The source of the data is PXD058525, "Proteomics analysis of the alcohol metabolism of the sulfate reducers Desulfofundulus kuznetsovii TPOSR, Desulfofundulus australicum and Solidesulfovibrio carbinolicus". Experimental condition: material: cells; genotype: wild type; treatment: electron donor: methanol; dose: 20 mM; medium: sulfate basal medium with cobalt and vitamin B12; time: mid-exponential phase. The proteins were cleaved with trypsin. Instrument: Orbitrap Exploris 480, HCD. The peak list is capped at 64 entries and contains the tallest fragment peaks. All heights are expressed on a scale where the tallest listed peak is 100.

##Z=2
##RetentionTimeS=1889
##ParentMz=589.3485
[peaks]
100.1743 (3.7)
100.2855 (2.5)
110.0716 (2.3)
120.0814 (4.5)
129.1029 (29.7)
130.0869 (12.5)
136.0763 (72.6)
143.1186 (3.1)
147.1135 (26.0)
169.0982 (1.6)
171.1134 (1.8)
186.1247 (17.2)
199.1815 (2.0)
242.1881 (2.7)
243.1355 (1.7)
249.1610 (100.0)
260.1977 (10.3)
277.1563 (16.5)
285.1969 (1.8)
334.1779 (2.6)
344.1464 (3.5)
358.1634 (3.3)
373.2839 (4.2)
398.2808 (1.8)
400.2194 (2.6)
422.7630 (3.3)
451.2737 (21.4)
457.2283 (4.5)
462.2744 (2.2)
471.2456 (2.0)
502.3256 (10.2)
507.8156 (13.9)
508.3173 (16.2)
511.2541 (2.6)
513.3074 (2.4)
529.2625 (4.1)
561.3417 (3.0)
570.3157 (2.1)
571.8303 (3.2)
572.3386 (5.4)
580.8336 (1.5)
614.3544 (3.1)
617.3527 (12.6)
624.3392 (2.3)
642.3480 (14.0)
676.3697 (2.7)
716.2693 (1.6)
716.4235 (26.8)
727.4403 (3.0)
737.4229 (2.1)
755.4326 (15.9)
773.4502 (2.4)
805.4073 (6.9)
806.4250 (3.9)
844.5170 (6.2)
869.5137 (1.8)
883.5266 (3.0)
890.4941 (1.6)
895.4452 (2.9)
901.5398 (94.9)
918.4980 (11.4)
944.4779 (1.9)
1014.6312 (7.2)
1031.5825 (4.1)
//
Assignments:
129.10: y1-H2O
130.09: y1-NH3
136.08: Y immonium
143.12: internal-IG-CO
147.11: y1
171.11: internal-IG
186.12: internal-GK
242.19: y2-H2O
243.14: internal-EL
249.16: a2
260.20: y2
277.16: b2
334.18: b3
344.15: internal-VDE
358.16: internal-DEL
373.28: y3
398.28: internal-IGKV
400.22: internal-GKVD
422.76: y7++
451.27: y8++
457.23: internal-VDEL
462.27: b4
471.25: internal-DELL
502.33: y4
507.82: y9++
508.32: y9++ iso1
561.34: b5
580.83: parent-NH3++
617.35: y5
676.37: b6
716.42: y6
805.41: b7
844.52: y7
883.53: y8-H2O
901.54: y8
918.50: b8
1014.63: y9
1031.58: b9
Ranked matches:
1) YIGKVDELLK, secure
Modified residues: none | Monoisotopic mass: 1176.6754 Da | Matched intensity: 86% | Backbone bonds with an ion: 9 of 9 | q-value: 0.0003 | Cleavage: one end was not made by the enzyme